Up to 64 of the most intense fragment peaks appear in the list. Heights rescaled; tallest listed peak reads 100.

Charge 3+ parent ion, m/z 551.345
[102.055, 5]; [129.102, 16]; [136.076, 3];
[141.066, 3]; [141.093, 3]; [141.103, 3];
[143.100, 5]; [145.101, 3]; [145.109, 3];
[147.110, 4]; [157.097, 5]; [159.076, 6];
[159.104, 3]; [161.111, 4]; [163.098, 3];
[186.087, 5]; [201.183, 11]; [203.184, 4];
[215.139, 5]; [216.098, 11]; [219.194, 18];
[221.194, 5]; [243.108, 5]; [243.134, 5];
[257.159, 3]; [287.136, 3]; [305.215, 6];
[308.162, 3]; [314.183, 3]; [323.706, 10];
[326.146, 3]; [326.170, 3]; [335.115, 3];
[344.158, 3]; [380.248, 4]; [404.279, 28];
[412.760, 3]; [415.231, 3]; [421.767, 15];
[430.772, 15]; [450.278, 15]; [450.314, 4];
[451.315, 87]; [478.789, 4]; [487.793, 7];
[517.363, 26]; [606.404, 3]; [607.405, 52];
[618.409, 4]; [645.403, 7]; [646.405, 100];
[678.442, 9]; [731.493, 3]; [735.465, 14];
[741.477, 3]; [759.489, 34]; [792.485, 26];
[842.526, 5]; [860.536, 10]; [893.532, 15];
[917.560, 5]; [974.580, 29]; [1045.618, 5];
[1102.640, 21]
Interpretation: (+304.21)-VLEITGGAGVK(+304.21) (confidence 99%)
PTMs: an iTRAQ 8-plex tag on the N-terminus and an iTRAQ 8-plex tag on K11
Formula: C60[13C]14H130N18[15N]2O21
Explained intensity: 75%
Backbone bonds with an ion: 10 of 10
Measured neutral mass: 1651.013 Da
Residues whose order the peaks leave open: none
Fragment assignments: 102.055 imm E; 129.102 internal GV-CO; 141.066 internal TG-H2O; 157.097 internal GV; 159.076 internal TG; 186.087 internal GGA; 215.139 internal IT; 216.098 internal TGG; 243.108 internal GGAG; 243.134 internal LE; 287.136 internal TGGA; 305.215 cleaved tag; 404.279 b1; 451.315 y1; 517.363 b2; 607.405 y3; 618.409 a3; 646.405 b3; 678.442 y4; 731.493 a4; 735.465 y5; 741.477 b4-H2O; 759.489 b4; 792.485 y6; 842.526 b5-H2O; 860.536 b5; 893.532 y7; 917.560 b6; 974.580 b7; 1045.618 b8; 1102.640 b9

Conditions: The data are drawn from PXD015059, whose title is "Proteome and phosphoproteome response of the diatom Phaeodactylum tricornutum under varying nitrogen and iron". The sample derives from Phaeodactylum tricornutum. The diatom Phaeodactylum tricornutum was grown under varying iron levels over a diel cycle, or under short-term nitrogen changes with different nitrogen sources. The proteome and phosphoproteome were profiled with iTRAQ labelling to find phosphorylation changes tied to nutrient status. Recorded for this sample: material: cells; fraction: fraction 4. The spectra were recorded on LTQ Orbitrap Velos.